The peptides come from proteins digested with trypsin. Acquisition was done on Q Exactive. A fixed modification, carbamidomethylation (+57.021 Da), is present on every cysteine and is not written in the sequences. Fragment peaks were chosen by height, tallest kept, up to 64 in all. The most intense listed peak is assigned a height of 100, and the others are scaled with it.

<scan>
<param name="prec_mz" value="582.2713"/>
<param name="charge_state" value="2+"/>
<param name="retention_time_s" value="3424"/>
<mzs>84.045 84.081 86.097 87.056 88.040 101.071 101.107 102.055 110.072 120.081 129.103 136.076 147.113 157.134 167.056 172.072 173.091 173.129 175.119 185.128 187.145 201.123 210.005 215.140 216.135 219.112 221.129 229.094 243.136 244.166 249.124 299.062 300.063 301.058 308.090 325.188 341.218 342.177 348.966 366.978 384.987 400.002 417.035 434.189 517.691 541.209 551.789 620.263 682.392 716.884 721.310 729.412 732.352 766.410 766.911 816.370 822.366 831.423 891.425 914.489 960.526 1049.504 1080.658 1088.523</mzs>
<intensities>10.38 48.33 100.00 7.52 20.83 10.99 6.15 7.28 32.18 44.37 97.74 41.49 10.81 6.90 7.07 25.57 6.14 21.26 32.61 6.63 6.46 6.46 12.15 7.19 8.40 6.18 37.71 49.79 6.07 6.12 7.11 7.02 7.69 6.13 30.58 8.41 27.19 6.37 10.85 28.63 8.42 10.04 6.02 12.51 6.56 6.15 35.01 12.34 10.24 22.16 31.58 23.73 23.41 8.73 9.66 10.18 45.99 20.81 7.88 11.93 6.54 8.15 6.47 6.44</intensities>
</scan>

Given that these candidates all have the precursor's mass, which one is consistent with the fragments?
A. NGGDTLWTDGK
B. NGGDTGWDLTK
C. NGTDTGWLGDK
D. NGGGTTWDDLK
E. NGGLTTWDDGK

The answer is E, NGGLTTWDDGK. The counts of b and y ions that match are 4 for A, 4 for B, 4 for C, 4 for D and 9 for E.

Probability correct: 99%
Explained peaks: Imm-K-NH3 84.08, Imm-L/I 86.10, a1+ 87.06, Imm-D 88.04, Imm-K 101.11, y1-H2O+ 129.10, y1+ 147.11, b2+ 172.07, b3+ 229.09, b4+ 342.18, y4+ 434.19, y5+ 620.26, y6+ 721.31, y7+ 822.37, y10+ 1049.50